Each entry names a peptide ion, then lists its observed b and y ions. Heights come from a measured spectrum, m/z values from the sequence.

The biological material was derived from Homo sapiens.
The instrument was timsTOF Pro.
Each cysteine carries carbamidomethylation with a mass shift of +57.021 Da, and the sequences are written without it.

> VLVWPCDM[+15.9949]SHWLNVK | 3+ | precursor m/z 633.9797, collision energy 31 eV
360.224 | 2637 (y3)
473.308 | 4309 (y4)
498.307 | 1799 (b4)
573.274 | 3054 (y9(2+))
621.276 | 2971 (b10(2+))
659.388 | 963 (y5)
701.816 | 10000 (y11(2+))
794.855 | 4812 (y12(2+))
796.446 | 4812 (y6)
844.390 | 3640 (y13(2+))
900.932 | 8203 (y14(2+))
1030.514 | 2134 (y8)
1241.544 | 3850 (b10)
1305.571 | 2301 (y10)

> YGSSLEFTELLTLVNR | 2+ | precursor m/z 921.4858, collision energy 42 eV
289.162 | 3989 (y2)
388.230 | 6177 (y3)
501.314 | 4207 (y4)
508.240 | 4207 (b5)
602.362 | 6011 (y5)
637.283 | 4426 (b6)
715.446 | 2788 (y6)
784.351 | 5029 (b7)
828.530 | 2568 (y7)
885.399 | 3879 (b8)
957.573 | 10000 (y8)
1014.441 | 4043 (b9)
1058.620 | 4426 (y9)
1127.526 | 2186 (b10)
1205.689 | 3225 (y10)
1334.731 | 4099 (y11)
1447.816 | 3442 (y12)

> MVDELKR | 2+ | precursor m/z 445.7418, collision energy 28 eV
416.298 | 2800 (y3)
475.186 | 2764 (b4)
545.341 | 3418 (y4)
660.367 | 10000 (y5)
759.436 | 1709 (y6)

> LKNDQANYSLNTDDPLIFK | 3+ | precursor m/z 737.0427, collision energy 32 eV
294.181 | 6777 (y2)
392.701 | 9194 (b7(2+))
471.256 | 6108 (b4)
574.291 | 2886 (b10(2+))
599.315 | 3354 (b5)
631.312 | 2954 (b11(2+))
670.352 | 4900 (b6)
732.429 | 1611 (y6)
784.395 | 6445 (b7)
847.456 | 3691 (y7)
947.458 | 4094 (b8)
948.504 | 3826 (y8)
958.473 | 4766 (b17(2+))
1048.518 | 10000 (y18(2+))
1062.547 | 4697 (y9)
1175.631 | 5435 (y10)

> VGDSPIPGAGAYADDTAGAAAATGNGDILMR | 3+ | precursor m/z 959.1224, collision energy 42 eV
419.243 | 4634 (y3)
532.328 | 678 (y4)
569.293 | 3672 (b6)
723.367 | 2937 (b8)
794.404 | 2203 (b9)
818.419 | 2937 (y7)
860.402 | 4971 (y18(2+))
875.440 | 2881 (y8)
976.488 | 4519 (y9)
1012.971 | 3333 (y21(2+))
1047.525 | 5591 (y10)
1085.526 | 2429 (b12)
1118.562 | 4294 (y11)
1154.037 | 8193 (y25(2+))
1156.563 | 4746 (b13)
1260.636 | 10000 (y13)
1317.658 | 3899 (y14)
1388.646 | 1243 (y30(2+))

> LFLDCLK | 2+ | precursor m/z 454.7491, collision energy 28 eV
261.160 | 6533 (b2)
420.228 | 10000 (y3)
535.254 | 9194 (y4)
648.339 | 6289 (y5)
649.301 | 6611 (b5)
795.407 | 7095 (y6)

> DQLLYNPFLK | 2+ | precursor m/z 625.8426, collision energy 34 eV
244.093 | 6558 (b2)
357.177 | 9019 (b3)
407.265 | 7129 (y3)
504.318 | 7622 (y4)
618.361 | 10000 (y5)
781.424 | 7295 (y6)
894.508 | 901 (y7)
1007.592 | 4673 (y8)

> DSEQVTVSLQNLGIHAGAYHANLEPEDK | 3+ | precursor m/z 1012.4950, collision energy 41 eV
460.167 | 4153 (b4)
488.235 | 2017 (y4)
559.236 | 10000 (b5)
617.278 | 4153 (y5)
660.284 | 5000 (b6)
759.352 | 4717 (b7)
844.405 | 363 (y7)
917.958 | 3628 (y17(2+))
959.468 | 3831 (b9)
974.979 | 3547 (y18(2+))
1039.009 | 1129 (y19(2+))
1095.551 | 2944 (y20(2+))
1096.540 | 7300 (b21(2+))
1139.067 | 2137 (y21(2+))
1188.601 | 3953 (y22(2+))
1239.125 | 2581 (y23(2+))
1288.659 | 2903 (y24(2+))
1352.688 | 1492 (y25(2+))